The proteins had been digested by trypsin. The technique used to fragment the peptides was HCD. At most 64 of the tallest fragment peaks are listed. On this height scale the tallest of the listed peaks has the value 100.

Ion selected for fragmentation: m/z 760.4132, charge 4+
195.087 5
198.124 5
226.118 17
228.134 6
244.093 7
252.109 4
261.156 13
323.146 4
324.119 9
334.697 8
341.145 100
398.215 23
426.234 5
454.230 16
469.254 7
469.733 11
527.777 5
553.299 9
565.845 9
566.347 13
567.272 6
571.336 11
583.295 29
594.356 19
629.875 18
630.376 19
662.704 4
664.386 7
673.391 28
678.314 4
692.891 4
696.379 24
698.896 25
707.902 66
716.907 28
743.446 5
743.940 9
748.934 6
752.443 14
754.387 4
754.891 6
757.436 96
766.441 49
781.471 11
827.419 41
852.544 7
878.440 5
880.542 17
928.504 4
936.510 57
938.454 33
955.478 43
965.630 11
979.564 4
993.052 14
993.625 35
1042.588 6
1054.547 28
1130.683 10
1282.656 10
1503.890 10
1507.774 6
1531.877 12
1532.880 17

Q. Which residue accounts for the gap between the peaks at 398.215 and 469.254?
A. For a gap of 71.039, the match is alanine (A), with residue mass 71.037.

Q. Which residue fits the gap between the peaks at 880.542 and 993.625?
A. Difference 113.083, in line with leucine or isoleucine (L/I) (residue mass 113.084).

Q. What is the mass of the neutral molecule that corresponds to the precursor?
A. It is 3037.624 Da, since (m/z − 1.00728) × 4 gives that value.

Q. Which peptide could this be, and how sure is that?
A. RIPGFPIVLHGASSVPQDLVQMINAHGGK
Posterior probability: 99%

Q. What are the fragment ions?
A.
195.087 → internal HG
198.124 → internal PQ-CO
226.118 → internal PQ
228.134 → internal VQ
244.093 → internal QD
252.109 → internal HGG
261.156 → y3
323.146 → internal NAH
334.697 → b6++
341.145 → internal PQD
398.215 → y4
454.230 → internal PQDL
469.254 → y5
469.733 → y9-NH3++
527.777 → y10++
553.299 → internal PQDLV
565.845 → b10++
571.336 → b5
583.295 → y6
594.356 → b11++
629.875 → b12++
630.376 → b12++ isotope
664.386 → b13-H2O++
673.391 → b13++
696.379 → y7
707.902 → b14-H2O++
716.907 → b14++
754.387 → y14++
754.891 → y14++ isotope
757.436 → b15-H2O++
766.441 → b15++
781.471 → b7
827.419 → y8
852.544 → a8
880.542 → b8
936.510 → b18++
938.454 → y9-NH3
955.478 → y9
965.630 → a9
993.052 → b19++
993.625 → b9
1042.588 → b20++
1054.547 → y10
1130.683 → b10
1282.656 → y12
1503.890 → a15
1507.774 → y14
1531.877 → b15
1532.880 → b15 isotope

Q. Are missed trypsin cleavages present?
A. Yes: after R1 (1 in all).

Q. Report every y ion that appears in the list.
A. y3, y4, y5, y6, y7, y8, y9, y10, y12 and y14.

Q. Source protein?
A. fructose-bisphosphate aldolase (fbaA, Q8KDJ7), residues 216 to 244.